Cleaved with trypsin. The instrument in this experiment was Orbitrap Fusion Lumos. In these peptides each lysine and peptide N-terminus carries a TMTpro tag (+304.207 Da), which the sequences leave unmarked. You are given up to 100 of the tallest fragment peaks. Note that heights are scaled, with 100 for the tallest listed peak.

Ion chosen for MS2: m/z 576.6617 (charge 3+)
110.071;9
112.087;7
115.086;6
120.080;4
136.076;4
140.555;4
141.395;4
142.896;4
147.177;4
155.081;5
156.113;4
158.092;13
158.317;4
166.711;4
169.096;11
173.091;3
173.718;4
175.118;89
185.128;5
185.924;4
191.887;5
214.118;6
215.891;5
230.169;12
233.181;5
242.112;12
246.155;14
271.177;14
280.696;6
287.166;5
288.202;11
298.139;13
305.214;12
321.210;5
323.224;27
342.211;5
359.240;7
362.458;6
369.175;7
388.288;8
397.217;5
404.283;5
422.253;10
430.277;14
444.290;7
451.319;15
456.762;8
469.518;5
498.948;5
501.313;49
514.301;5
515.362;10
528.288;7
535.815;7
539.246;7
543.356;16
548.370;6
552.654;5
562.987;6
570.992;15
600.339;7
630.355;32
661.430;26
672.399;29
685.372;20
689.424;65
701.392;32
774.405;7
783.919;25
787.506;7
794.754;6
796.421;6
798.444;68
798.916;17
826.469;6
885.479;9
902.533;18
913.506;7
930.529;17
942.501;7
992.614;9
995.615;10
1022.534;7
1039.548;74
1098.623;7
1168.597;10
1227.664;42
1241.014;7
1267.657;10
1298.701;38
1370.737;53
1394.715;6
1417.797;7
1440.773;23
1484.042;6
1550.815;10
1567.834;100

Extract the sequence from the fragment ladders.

Neutral mass 1726.963 Da (precursor m/z 576.6617, 3+).

y ions: C-terminus first, starting mass water plus a proton (19.018):
y1 175.118: +156.100 = R
y2 288.202: +113.084 = L/I
y3 359.240: +71.038 = A
y4 430.277: +71.037 = A
y5 501.313: +71.036 = A
y6 630.355: +129.042 = E
y7 701.392: +71.037 = A
y8 798.444: +97.052 = P
y9 885.479: +87.035 = S
y10 942.501: +57.022 = G
y11 1039.548: +97.047 = P
y12 1168.597: +129.049 = E
y13 1267.657: +99.060 = V
Gap between the last y ion and the whole peptide (MH+): 460.31 = R with the terminal +304.21

b series read N-terminus first; origin at a proton (1.007):
b ion 689.424: +688.417 = a gap of unknown composition
b ion 930.529: +241.105 = a gap of unknown composition
b ion 1098.623: +168.094 = maybe A + P; order not shown
b ion 1227.664: +129.041 = E
b ion 1298.701: +71.037 = A
b ion 1440.773: +142.072 = a gap consistent with A + A
Subtracting water and the last b ion from MH+: 269.19 = maybe L/I + R; order not shown

Calculated mass 1726.965 Da; matched peptide RVEPGSPAEAAALR. Caveat: nothing in these steps tells L from I.

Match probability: 99%
Identified fragments:
  112.087 R-NH3 immonium
  155.081 int. PG
  158.092 y1-NH3
  169.096 int. PA
  175.118 y1
  185.128 int. AL
  214.118 int. AAA
  242.112 int. PGS
  271.177 y2-NH3
  280.696 b2^2
  288.202 y2
  298.139 int. PAE
  305.214 cleaved tag
  342.211 y3-NH3
  359.240 y3
  369.175 int. PAEA
  422.253 b5^2
  430.277 y4
  456.762 b6-H2O^2
  501.313 y5
  514.301 b7^2
  539.246 int. PGSPAE
  543.356 b2-NH3
  570.992 prec-NH3^3
  630.355 y6
  661.430 a3
  672.399 b3-NH3
  685.372 b11^2
  689.424 b3
  701.392 y7
  798.444 y8
  826.469 b5-NH3
  885.479 y9
  902.533 a6
  913.506 b6-NH3
  930.529 b6
  942.501 y10
  1022.534 y11-NH3
  1039.548 y11
  1098.623 b8
  1168.597 y12
  1227.664 b9
  1267.657 y13
  1298.701 b10
  1440.773 b12